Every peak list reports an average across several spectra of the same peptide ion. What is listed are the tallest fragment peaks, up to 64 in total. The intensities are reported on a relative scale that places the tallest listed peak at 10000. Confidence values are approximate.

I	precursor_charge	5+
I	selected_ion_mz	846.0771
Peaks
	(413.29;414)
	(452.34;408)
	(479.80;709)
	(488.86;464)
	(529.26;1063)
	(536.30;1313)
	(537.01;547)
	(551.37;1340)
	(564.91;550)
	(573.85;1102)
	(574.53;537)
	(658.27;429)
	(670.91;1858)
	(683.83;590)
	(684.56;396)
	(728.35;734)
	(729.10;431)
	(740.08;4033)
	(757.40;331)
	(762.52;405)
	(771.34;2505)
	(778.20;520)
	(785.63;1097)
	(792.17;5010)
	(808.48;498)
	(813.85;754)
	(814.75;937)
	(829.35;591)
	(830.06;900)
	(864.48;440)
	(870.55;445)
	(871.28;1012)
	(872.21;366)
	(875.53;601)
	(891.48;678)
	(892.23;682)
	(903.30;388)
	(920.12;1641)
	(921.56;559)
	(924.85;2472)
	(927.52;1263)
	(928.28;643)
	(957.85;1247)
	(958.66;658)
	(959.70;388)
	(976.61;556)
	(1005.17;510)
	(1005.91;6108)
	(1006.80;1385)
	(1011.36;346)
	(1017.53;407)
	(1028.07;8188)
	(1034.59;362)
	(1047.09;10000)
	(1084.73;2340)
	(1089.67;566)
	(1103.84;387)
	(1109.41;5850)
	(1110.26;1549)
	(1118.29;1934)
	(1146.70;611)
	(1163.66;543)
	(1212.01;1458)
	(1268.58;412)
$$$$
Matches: {"[+304.2054]-FVPNITIGPLVVDALRPVTDLPLDVHLM[+15.9949]IVEPEQR": "99%"}
Molecular formula: C186[13C]7H317N48[15N]O54S; Intensity explained: 45%; Backbone bonds with an ion: 19 of 34; Order not shown by the fragments: P3-N4, P9-L10, V12-A14, P17-V18, T19-D20, L21-L27, P32-R35
Ions assigned:
y4: 529.26
y5: 658.27
y6: 757.40
y7: 870.55
y8: 1017.53
y19^2+: 1109.41
y19^3+: 740.08
y20^3+: 792.17
y24^3+: 924.85
y25^3+: 957.85
y30^3+: 1118.29
b1: 452.34
b2: 551.37
b4: 762.52
b5: 875.53
b6: 976.61
b7: 1089.67
b8: 1146.70
b8^2+: 573.85
b14^2+: 871.28
b15^2+: 927.52
b16^2+: 1005.91
b18^2+: 1103.84
b20^2+: 1212.01

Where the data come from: The origin of the sample is Arabidopsis thaliana. Fragmentation mode: CID. Fragment masses are of low resolution, good to about 0.5 m/z.